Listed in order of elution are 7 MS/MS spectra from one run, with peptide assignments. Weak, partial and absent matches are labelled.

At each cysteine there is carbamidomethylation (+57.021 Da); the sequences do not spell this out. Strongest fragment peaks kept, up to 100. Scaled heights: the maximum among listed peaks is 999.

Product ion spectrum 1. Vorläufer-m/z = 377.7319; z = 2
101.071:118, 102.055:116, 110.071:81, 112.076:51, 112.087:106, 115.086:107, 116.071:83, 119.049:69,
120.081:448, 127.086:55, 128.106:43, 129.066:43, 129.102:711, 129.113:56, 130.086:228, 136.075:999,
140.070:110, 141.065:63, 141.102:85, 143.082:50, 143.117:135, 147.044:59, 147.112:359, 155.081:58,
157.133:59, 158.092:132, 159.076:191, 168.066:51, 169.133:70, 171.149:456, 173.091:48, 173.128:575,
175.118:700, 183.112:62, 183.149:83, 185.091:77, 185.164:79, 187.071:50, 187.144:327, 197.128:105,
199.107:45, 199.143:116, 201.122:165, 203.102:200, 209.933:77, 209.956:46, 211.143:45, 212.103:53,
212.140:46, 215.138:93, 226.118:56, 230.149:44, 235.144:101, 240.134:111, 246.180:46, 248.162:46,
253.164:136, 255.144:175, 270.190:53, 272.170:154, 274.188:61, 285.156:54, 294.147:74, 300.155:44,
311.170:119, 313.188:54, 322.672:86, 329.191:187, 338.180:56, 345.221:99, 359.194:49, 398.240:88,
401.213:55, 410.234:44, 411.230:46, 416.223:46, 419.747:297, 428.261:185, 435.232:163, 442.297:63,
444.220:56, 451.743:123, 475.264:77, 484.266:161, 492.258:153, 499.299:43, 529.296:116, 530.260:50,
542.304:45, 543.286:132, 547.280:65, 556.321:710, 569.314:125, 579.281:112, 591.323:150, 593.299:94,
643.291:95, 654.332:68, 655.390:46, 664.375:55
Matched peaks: y1 +R = 175.118; y2 +V = 274.188; y4 +GP = 428.261; y5 +A = 499.299; y6 +G = 556.321; b2 +VP = 197.128; y1-NH3 = 158.092; y4-NH3 = 411.230; a2 = 169.133; Imm-R-NH3 = 112.087; Imm-R = 129.113
Sequence: VPGAGPVR as its M+2 isotope
Estimated confidence: probable, 85%
Next best: something else - unlikely, 15%
Stretches of unproven order: V1-P2, G5-P6

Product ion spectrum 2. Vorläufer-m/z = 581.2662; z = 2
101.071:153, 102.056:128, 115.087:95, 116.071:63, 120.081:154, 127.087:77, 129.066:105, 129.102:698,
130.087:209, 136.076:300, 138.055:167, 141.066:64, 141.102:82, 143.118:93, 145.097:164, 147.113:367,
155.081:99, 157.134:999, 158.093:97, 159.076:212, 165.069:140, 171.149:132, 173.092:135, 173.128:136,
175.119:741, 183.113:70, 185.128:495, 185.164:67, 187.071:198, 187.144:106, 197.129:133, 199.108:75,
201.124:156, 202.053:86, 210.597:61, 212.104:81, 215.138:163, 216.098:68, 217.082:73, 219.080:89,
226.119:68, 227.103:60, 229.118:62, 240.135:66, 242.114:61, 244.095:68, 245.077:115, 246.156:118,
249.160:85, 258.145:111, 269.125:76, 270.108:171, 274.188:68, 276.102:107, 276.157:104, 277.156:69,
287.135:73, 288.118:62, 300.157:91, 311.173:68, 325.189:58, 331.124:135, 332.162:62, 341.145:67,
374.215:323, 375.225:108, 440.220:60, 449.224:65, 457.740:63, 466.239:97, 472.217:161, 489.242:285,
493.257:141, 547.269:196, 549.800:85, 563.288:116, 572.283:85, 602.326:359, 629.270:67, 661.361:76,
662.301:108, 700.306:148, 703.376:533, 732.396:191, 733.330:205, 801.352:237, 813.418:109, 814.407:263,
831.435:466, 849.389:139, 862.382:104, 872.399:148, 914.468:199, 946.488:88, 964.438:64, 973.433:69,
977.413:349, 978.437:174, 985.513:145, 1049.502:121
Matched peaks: y1 +K = 147.113; y2 +E = 276.157; y3 +V = 375.225; y5 +GD = 547.269; y6 +N[Deamidated] = 662.301; y7 +A = 733.330; y8 +E = 862.382; y9 +D = 977.413; b2 +AL = 185.128; b3 +D = 300.157; y1-H2O = 129.102; y1-NH3 = 130.087; y2-H2O = 258.145; a2 = 157.134; internal AN[Deamidated]G = 244.095; Imm-E = 102.056
Sequence: ALDEAN[Deamidated]GDVEK
Estimated confidence: confident, 99%
Stretches of unproven order: A1-L2, G7-D8

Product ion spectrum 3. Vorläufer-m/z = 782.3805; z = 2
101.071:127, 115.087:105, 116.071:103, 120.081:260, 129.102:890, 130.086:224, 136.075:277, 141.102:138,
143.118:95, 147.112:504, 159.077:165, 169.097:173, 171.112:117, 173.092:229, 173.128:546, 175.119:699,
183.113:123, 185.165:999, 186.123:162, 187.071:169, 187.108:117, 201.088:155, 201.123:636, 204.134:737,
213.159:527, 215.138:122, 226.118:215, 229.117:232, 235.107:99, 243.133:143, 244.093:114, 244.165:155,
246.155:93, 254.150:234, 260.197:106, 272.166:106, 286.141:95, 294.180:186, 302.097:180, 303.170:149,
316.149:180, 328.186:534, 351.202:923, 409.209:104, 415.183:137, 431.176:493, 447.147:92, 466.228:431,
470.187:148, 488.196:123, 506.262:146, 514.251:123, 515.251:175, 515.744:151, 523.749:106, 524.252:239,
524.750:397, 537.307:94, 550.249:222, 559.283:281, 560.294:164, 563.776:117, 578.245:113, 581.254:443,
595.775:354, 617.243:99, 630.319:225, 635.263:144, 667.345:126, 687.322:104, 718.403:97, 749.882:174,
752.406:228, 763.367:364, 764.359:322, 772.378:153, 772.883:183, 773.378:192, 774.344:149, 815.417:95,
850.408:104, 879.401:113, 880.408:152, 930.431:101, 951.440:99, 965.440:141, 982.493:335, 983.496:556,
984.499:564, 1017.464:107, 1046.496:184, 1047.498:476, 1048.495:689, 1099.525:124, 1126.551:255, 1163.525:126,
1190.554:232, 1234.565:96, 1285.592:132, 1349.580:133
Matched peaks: no ion series assigned
Sequence: unidentified

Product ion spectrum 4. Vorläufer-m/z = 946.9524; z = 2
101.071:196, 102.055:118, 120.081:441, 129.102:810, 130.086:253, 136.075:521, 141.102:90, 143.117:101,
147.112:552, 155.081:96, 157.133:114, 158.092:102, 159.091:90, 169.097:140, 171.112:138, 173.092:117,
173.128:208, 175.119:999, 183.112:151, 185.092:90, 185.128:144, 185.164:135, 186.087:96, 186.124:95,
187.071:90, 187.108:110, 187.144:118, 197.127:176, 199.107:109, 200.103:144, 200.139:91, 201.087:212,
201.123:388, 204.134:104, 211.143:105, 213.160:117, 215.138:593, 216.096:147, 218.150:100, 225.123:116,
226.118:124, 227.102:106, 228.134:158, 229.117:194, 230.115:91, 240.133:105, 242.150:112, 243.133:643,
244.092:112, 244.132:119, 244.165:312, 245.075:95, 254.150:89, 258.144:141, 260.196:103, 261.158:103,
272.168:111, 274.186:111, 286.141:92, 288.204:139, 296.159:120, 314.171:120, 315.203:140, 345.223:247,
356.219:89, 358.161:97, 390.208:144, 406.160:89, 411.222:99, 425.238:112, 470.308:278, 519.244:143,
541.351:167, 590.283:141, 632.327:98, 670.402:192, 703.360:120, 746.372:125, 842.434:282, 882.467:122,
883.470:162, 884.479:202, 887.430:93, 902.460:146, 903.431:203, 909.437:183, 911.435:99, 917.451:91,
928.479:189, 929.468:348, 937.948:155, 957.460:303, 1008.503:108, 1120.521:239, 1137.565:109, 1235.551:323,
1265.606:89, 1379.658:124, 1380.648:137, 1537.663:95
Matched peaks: y1 +R = 175.119; y3 +SQ = 390.208; y5 +EL = 632.327; y6 +N = 746.372; y7 +Y = 909.437; y8 +V = 1008.503; y10 +EQ = 1265.606; y11 +N = 1379.658; b2 +Q[Deamidated]A = 201.087; b3 +L = 314.171; y1-NH3 = 158.092; b3-H2O = 296.159; a1 = 102.055; a2 = 173.092; precursor-H2O^2 = 937.948; Imm-Q = 101.071; Imm-Y = 136.075
Sequence: Q[Deamidated]ALAQ[Deamidated]NEQVYNELSQR
Estimated confidence: possible, 40%
Next best: Q[Deamidated]ALAQN[Deamidated]EQVYNELSQR - possible, 40%; Q[Deamidated]ALAQNEQ[Deamidated]VYNELSQR - unlikely, 10%
The fragments leave the site open.

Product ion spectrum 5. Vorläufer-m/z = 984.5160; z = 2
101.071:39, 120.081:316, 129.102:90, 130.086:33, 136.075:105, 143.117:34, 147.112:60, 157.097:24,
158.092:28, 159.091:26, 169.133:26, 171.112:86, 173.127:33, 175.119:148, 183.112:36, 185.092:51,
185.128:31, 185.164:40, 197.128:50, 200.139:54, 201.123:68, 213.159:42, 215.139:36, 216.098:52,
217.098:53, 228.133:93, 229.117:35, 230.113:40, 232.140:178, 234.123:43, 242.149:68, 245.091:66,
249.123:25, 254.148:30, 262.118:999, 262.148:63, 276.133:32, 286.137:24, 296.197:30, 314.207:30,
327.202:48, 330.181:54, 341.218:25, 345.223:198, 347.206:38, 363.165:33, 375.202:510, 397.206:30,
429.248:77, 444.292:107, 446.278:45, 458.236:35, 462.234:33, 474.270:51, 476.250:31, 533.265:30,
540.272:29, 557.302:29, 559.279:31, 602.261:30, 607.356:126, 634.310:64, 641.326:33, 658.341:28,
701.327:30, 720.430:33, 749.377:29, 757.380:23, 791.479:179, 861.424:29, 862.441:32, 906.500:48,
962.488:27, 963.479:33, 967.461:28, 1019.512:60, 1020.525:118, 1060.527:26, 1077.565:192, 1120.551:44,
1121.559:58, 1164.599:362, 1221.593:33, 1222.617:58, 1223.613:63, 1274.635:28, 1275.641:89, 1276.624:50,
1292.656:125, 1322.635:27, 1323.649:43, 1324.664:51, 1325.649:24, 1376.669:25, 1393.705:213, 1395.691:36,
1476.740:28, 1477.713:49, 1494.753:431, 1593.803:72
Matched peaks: y1 +R = 175.119; y10 = 1077.565; b2 +VQ = 228.133; b3 +F = 375.202; b4 +S = 462.234; b12 = 1292.656; b13 +T = 1393.705; b15 +SL = 1593.803; y1-NH3 = 158.092; y10-NH3 = 1060.527; y16-NH3^2 = 862.441; b5-H2O = 557.302; b12-H2O = 1274.635; b13-NH3 = 1376.669; a2 = 200.139; a3 = 347.206; internal LTV-H2O = 296.197; internal LTV = 314.207; internal QFS = 363.165; internal QFSI = 476.250; Imm-Q = 101.071; Imm-F = 120.081
Sequence: VQFSINTTNVMGTSLTVR
Estimated confidence: unlikely, 20%
Next best: VQFSITNTNVMGTSLTVR - unlikely, 15%; something else - likely, 65%
The order of two neighbouring residues is in doubt.

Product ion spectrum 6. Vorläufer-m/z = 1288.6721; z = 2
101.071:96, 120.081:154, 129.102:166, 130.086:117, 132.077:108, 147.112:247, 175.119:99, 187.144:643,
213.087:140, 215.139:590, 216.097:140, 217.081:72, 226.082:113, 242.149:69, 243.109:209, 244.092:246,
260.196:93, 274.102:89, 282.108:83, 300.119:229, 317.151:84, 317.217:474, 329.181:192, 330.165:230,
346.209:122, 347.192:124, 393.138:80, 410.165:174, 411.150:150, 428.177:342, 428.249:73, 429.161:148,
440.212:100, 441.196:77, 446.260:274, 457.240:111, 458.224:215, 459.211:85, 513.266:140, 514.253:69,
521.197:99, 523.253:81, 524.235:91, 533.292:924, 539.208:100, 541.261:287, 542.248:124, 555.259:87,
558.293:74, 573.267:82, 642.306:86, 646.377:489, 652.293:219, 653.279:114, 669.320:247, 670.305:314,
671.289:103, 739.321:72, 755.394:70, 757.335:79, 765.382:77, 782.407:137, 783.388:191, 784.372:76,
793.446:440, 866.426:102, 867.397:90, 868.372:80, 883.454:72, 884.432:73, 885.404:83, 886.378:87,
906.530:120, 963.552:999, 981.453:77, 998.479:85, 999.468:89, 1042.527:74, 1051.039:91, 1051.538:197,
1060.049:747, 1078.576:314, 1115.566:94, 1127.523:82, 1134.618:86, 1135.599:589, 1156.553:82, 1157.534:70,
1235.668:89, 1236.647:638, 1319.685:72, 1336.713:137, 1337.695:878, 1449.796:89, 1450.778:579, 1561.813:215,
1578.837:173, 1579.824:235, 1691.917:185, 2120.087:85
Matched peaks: y1 +K = 147.112; y2 +L = 260.196; y3 +G = 317.217; y4 +E = 446.260; y5 +S = 533.292; y6 +L = 646.377; y7 +F = 793.446; y8 +L = 906.530; y9 +G = 963.552; y10 +N[Deamidated] = 1078.576; y11 +G = 1135.599; y12 +T = 1236.647; y13 +T = 1337.695; y14 +L = 1450.778; y15 +Q = 1578.837; y16 +L = 1691.917; y20^2 = 1060.049; b2 +TL = 215.139; b3 +N[Deamidated] = 330.165; b4 +Q = 458.224; b6 +PD = 670.305; b7 +S = 757.335; b9 +QL = 998.479; y1-H2O = 129.102; y1-NH3 = 130.086; y4-H2O = 428.249; y13-H2O = 1319.685; y15-NH3 = 1561.813; y20-H2O^2 = 1051.039; y20-NH3^2 = 1051.538; y21-NH3^2 = 1115.566; b4-H2O = 440.212; b4-NH3 = 441.196; b6-H2O = 652.293; b6-NH3 = 653.279; b7-H2O = 739.321; b8-NH3 = 868.372; b9-NH3 = 981.453; a2 = 187.144; a6 = 642.306; internal PD = 213.087; internal SQ = 216.097; internal SE = 217.081; internal QL = 242.149; internal N[Deamidated]Q = 244.092; internal TGN[Deamidated] = 274.102; internal PDS-H2O = 282.108; internal PDS = 300.119; internal SQL = 329.181; internal QPDS = 428.177; internal SQLQ = 457.240; internal PDSQL = 541.261; internal PDSQLQ = 669.320; Imm-Q = 101.071; Imm-F = 120.081
Sequence: TLN[Deamidated]QPDSQLQLTTGN[Deamidated]GLFLSEGLK
Estimated confidence: possible, 55%
Next best: TLNQ[Deamidated]PDSQLQLTTGN[Deamidated]GLFLSEGLK - unlikely, 35%
The fragments leave the site open.

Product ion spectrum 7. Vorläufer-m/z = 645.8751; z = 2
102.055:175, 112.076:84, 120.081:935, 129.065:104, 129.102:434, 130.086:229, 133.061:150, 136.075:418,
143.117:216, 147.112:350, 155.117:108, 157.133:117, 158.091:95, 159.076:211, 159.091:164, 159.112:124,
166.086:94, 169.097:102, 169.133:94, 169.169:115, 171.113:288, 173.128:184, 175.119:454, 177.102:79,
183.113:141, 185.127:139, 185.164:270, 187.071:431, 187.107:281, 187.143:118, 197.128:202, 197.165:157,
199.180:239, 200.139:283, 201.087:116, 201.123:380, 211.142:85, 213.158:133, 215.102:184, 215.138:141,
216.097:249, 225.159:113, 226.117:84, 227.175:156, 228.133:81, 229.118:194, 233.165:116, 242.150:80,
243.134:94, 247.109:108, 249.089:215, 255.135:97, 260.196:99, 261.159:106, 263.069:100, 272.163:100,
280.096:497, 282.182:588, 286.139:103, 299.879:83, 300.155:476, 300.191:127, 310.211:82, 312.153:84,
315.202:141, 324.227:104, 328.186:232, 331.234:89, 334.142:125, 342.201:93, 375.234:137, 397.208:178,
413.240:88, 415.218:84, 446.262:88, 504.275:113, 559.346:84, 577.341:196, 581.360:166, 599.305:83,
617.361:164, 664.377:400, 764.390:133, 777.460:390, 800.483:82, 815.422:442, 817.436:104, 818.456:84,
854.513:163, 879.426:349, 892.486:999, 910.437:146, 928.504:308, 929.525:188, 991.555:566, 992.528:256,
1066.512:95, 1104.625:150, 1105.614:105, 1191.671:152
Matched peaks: y1 +R = 175.119; y5 = 577.341; y6 +S = 664.377; y7 +L = 777.460; y8 +D = 892.486; y9 +V = 991.555; y11 +SL = 1191.671; b2 +VS = 187.107; b3 +L = 300.191; y1-NH3 = 158.091; b2-H2O = 169.097; b3-H2O = 282.182; a2 = 159.112; internal LVD = 328.186; internal SLVD = 415.218; Imm-F = 120.081
Sequence: VSLVDLSFIAAR
Estimated confidence: confident, 99%
Stretches of unproven order: F8-A11

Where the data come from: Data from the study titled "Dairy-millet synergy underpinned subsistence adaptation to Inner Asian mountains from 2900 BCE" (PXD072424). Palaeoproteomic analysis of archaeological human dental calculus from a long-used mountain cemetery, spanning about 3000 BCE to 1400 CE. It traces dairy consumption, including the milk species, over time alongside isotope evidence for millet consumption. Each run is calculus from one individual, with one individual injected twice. The digest was prepared with trypsin. What were the spectra measured on? Q Exactive HF.